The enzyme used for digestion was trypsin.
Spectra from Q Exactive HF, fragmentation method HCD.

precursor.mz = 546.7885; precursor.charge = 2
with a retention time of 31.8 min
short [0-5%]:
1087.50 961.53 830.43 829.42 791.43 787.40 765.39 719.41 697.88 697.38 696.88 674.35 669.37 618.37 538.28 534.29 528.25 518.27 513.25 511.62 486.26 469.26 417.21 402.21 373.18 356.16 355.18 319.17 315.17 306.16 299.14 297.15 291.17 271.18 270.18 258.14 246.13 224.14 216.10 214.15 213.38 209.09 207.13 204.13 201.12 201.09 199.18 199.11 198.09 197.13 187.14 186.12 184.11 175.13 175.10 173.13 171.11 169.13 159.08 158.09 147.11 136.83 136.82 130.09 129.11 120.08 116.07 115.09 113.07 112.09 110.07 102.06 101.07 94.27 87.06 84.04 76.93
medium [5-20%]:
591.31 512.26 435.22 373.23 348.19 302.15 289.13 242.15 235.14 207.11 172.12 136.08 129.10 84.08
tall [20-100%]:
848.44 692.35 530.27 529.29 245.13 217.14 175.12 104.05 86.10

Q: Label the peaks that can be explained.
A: 147.11 (y1 +K), 204.13 (y2 +G), 291.17 (y3 +S), 348.19 (y4 +G), 435.22 (y5 +S), 534.29 (y6 +V), 591.31 (y7 +G), 692.35 (y8 +T), 791.43 (y9 +V), 848.44 (y10 +G), 961.53 (y11 +I), 245.13 (b2 +MI), 302.15 (b3 +G), 129.10 (y1-H2O), 130.09 (y1-NH3), 186.12 (y2-H2O), 417.21 (y5-H2O), 674.35 (y8-H2O), 830.43 (y10-H2O), 217.14 (a2), 159.08 (internal TG), 171.11 (internal IG), 173.13 (internal VT-CO), 201.12 (internal VT), 258.14 (internal GVT), 270.18 (internal IGV), 315.17 (internal GVTG), 84.08 (imm(K-NH3)), 86.10 (imm(L/I)), 104.05 (imm(M))

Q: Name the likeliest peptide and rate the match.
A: {"MIGVTGVSGSGK": "99%"}